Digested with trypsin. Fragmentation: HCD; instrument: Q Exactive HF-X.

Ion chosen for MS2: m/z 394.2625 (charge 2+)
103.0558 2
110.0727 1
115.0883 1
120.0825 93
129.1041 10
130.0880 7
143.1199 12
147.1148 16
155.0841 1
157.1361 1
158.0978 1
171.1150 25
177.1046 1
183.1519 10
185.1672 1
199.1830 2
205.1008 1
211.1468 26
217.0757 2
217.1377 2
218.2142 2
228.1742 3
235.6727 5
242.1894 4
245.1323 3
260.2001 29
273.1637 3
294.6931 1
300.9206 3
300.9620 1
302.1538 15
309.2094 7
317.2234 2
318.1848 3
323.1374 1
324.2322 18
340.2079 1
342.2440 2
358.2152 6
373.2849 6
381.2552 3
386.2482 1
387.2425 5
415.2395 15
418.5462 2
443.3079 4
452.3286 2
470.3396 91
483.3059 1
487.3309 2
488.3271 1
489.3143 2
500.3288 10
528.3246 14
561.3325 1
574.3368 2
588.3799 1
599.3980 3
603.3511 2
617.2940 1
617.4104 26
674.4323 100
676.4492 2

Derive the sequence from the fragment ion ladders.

The neutral mass of the precursor (m/z 394.2625, 2+) is 786.510 Da.

With water plus a proton (19.018) as the starting point, the y ladder from the C-terminus reads:
y1 147.1148: +128.0970 = K
y2 260.2001: +113.0853 = L/I
y3 373.2849: +113.0848 = L/I
y4 470.3396: +97.0547 = P
y5 617.4104: +147.0708 = F
y6 674.4323: +57.0219 = G
Taking the last y ion from MH+ leaves 113.09 = L/I

b series read N-terminus first; origin at a proton (1.007):
b2 171.1150: +170.1077 = a gap consistent with A + V, or G + L/I
b3 318.1848: +147.0698 = F
b4 415.2395: +97.0547 = P
b5 528.3246: +113.0851 = L/I
Going from the last b ion to the whole peptide (MH+ minus water): 241.18 = a gap consistent with K + L/I

Answer: the peptide is LGFPLLK, with calculated mass 786.500 Da. The ladders do not distinguish L from I.

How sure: 99%
Fragment annotation: y1+ = 147.11; y2+ = 260.20; y3+ = 373.28; y4+ = 470.34; y4++ = 235.67; y5+ = 617.41; y5++ = 309.21; y6+ = 674.43; b2+ = 171.12; b3+ = 318.18; b4+ = 415.24; b5+ = 528.32; y1-H2O+ = 129.10; y1-NH3+ = 130.09; y2-H2O+ = 242.19; y4-H2O+ = 452.33; a2+ = 143.12; a4+ = 387.24; a5+ = 500.33; int GF-CO = 177.10; int PL-CO = 183.15; int GF = 205.10; int PL = 211.15; int FP-CO = 217.14; int FP = 245.13; int GFP = 302.15; int PLL = 324.23; int FPL = 358.22; immonium F = 120.08